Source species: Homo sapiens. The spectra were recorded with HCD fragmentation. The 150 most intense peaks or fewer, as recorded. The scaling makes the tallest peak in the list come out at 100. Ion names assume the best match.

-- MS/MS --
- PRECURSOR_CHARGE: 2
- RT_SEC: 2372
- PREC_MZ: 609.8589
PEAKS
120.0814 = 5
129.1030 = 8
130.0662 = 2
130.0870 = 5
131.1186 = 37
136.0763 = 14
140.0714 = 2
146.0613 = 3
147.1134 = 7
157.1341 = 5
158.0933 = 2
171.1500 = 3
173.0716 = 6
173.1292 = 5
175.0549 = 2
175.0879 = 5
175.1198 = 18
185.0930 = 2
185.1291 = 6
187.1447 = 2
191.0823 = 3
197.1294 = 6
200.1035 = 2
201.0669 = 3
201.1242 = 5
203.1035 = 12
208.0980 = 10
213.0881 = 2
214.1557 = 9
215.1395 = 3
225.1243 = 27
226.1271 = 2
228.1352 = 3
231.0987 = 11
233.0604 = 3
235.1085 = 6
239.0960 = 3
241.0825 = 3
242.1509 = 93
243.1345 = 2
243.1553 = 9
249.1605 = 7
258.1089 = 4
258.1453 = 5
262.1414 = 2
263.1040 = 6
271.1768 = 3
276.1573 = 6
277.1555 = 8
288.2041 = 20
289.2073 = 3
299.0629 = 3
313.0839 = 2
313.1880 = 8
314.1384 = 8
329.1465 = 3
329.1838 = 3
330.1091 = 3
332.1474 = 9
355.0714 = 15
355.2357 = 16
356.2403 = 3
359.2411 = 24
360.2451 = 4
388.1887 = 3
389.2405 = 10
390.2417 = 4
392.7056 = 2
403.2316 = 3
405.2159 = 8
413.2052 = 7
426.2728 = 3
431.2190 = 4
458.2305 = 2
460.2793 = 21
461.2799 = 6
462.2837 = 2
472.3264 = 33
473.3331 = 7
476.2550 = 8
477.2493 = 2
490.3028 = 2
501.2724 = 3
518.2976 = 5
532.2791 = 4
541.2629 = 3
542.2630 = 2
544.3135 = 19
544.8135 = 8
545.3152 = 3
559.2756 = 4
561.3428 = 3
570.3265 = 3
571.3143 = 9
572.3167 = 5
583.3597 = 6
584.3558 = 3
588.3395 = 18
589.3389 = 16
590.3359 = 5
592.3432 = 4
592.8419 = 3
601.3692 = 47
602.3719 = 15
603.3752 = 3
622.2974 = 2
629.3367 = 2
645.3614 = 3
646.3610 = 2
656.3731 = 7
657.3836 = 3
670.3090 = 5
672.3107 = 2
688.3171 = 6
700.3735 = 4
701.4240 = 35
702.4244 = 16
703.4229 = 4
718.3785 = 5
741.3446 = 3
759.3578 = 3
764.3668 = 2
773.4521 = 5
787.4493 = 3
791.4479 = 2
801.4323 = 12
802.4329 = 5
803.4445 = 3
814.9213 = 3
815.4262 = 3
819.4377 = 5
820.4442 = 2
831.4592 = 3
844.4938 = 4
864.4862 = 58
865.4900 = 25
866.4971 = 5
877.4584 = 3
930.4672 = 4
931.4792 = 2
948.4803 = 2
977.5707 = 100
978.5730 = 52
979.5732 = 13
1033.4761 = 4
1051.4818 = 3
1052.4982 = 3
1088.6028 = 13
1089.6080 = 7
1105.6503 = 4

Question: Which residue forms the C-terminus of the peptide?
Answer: K, lysine.

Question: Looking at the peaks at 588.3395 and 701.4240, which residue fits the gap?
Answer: The two peaks differ by 113.0845; this matches leucine or isoleucine (L/I), residue mass 113.0841.

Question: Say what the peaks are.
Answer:
147.11  y1 +K
276.16  y2 +E
389.24  y3 +L
460.28  y4 +A
588.34  y5 +Q
701.42  y6 +L
864.49  y7 +Y
977.57  y8 +L
242.15  b2 +LQ
355.24  b3 +L
518.30  b4 +Y
129.10  y1-H2O
130.09  y1-NH3
258.15  y2-H2O
570.33  y5-H2O
571.31  y5-NH3
1088.60  y9-NH3
544.31  y9-H2O++
225.12  b2-NH3
501.27  b4-NH3
214.16  a2
490.30  a4
157.13  int(AL-CO)
185.13  int(AL)
200.10  int(QA)
215.14  int(LE-CO)
243.13  int(LE)
249.16  int(LY-CO)
277.16  int(LY)
313.19  int(LQA)
390.24  int(LYL)
405.22  int(QLY)
426.27  int(LQAL)
476.26  int(YLQA)
136.08  immonium Y
226.13  b2-NH3 isotope
243.16  b2 isotope
356.24  b3 isotope
461.28  y4 isotope
462.28  y4 2nd isotope
544.81  y9-H2O++ isotope
545.32  y9-H2O++ 2nd isotope
572.32  y5-NH3 isotope
702.42  y6 isotope
703.42  y6 2nd isotope
865.49  y7 isotope
866.50  y7 2nd isotope
978.57  y8 isotope
979.57  y8 2nd isotope
1089.61  y9-NH3 isotope

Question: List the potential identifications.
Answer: LQLYLQALEK
Certainty: near certain
Close rivals: n/a

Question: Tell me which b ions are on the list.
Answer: b2, b3 and b4.

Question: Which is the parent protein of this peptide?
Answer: DNA fragmentation factor subunit alpha (DFFA, O00273), residues 192 to 201.